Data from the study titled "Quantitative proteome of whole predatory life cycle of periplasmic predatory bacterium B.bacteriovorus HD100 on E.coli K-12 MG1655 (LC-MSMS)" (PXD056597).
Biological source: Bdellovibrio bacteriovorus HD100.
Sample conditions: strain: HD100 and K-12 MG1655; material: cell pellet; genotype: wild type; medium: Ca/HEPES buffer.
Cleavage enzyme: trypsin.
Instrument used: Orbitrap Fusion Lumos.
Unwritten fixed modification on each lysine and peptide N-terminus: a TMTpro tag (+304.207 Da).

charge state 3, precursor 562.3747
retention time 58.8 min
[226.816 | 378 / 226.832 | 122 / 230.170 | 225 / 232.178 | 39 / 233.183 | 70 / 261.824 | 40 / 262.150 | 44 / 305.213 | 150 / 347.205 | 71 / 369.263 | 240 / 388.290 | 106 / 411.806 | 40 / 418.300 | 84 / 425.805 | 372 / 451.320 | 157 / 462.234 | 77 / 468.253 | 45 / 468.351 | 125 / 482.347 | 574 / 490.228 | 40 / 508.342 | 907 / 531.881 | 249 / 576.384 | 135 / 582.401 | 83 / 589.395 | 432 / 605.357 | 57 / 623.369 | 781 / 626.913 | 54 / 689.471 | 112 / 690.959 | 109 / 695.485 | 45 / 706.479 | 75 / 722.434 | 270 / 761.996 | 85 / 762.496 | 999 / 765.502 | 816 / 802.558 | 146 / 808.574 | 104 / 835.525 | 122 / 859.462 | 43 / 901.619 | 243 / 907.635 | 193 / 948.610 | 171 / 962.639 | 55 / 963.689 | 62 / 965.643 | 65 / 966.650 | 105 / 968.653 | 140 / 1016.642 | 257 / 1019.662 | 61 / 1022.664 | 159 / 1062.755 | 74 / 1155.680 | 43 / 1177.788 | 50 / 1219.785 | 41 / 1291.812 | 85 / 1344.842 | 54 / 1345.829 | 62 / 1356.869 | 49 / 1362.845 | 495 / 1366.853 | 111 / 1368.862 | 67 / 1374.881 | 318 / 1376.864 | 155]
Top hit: KLLVDGK (99%)
Formula: C59[13C]21H140N12[15N]6O19
Monoisotopic mass: 1684.1069 Da
Mass error: -2.7 ppm
Matched intensity: 40%
Cleavages seen: 6 of 6
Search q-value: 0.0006
From protein: Flp pilus assembly protein TadA (TadA, Q6MRH3)
Position in protein: 302-308
Neutral mass: 1684.102 Da
Order not shown by the fragments: none
Ions assigned:
508.342 y2
623.369 y3
482.347 b3++
589.395 b5++
425.805 b2++
722.434 y4
531.881 b4++
369.263 b1++
948.610 y6
451.320 y1
305.213 cleaved tag
835.525 y5
1062.755 b4
963.689 b3
605.357 y3-H2O
1177.788 b5